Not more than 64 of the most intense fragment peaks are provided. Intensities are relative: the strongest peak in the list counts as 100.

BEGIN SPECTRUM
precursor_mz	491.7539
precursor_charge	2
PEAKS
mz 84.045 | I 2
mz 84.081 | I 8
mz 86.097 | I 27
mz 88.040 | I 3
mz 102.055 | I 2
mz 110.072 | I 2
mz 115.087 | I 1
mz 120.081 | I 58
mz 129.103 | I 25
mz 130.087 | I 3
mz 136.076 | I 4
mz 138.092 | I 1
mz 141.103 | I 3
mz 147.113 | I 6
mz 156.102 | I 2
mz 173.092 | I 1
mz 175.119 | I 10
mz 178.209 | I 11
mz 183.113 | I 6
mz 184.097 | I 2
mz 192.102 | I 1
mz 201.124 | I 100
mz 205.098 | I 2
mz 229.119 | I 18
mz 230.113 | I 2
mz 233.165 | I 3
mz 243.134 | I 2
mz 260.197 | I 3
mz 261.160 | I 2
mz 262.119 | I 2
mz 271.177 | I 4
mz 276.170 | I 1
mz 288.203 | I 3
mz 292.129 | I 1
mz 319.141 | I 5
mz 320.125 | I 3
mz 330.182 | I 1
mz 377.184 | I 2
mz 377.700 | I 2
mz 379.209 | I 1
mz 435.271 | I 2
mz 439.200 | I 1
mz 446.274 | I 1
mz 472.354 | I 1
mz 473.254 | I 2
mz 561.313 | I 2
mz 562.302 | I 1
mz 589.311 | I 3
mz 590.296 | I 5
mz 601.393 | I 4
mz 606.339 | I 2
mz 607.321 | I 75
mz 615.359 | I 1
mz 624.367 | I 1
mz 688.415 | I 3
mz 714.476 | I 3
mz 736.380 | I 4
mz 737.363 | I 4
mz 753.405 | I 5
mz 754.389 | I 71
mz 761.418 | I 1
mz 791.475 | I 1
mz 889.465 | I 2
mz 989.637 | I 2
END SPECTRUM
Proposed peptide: [+42.0106]-SVFN[+0.9840]IFGR - 98%
PTMs: acetylation on the N-terminus and deamidation on N4; Theoretical neutral mass: 981.4920 Da; Precursor error: +1.3 ppm; Share of listed intensity explained: 71%; Bond coverage: 4 of 7; Measured neutral mass: 981.493 Da
Fragment ions:
* 86.097 = L/I immonium
* 102.055 = a1+
* 120.081 = F immonium
* 175.119 = y1+
* 201.124 = a2+
* 205.098 = FG internal
* 229.119 = b2+
* 233.165 = IF-CO internal
* 261.160 = IF internal
* 377.700 = y6++
* 379.209 = y3+
* 590.296 = y5-NH3+
* 607.321 = y5+
* 737.363 = y6-NH3+
* 754.389 = y6+

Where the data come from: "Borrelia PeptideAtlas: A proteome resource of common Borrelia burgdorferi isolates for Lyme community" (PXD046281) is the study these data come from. Source organism: Borreliella burgdorferi. Experimental condition: run type: fraction series; strain: B31-5A4; extract: total proteome, high pH reversed-phase fractionation; fraction: fraction 9.